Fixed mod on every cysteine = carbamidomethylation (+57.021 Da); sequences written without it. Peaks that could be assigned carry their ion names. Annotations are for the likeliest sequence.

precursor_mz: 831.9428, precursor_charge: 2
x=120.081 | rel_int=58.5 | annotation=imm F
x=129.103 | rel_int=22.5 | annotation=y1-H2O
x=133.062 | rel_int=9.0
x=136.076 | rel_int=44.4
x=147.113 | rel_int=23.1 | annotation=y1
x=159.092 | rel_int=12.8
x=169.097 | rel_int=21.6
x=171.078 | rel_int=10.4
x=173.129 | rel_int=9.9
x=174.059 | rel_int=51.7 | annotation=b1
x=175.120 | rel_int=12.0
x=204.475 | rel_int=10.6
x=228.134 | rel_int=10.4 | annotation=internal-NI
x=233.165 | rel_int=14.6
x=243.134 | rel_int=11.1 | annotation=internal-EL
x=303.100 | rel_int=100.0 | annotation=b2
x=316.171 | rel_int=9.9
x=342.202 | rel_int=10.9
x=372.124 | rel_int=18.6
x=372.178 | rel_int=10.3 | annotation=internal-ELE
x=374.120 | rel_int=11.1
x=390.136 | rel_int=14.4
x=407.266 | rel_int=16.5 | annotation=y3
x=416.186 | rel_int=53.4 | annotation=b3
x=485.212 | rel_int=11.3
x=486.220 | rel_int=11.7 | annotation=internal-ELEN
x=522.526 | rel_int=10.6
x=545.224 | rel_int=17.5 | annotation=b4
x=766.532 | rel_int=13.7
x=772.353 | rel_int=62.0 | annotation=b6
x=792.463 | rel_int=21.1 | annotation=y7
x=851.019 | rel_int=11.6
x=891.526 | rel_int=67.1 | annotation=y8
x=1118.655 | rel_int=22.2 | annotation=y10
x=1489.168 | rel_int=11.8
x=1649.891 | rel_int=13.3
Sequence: (ac)-MELENIVANTVFIK (prob. 0.99)
Mods: acetylation on the N-terminus
Elemental formula: C75H123N17O23S
Calculated mass: 1661.8698 Da
Error: +0.7 ppm
Intensity explained: 66%
Backbone bonds with an ion: 8 of 13
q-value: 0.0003
Protein: G protein-coupled receptor kinase (NEMVEDRAFT_v1g179295, A7RLB8)
Residues the ladder does not order: N5-I6, A8-V11, F12-I13

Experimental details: The sample under study is from Nematostella vectensis. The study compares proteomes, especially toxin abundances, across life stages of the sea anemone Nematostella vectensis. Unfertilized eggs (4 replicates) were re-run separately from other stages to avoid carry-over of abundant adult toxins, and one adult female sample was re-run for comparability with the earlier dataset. The sample was digested using trypsin. These spectra were measured on Q Exactive. Charge deconvolution was applied to those fragments whose charge was readable.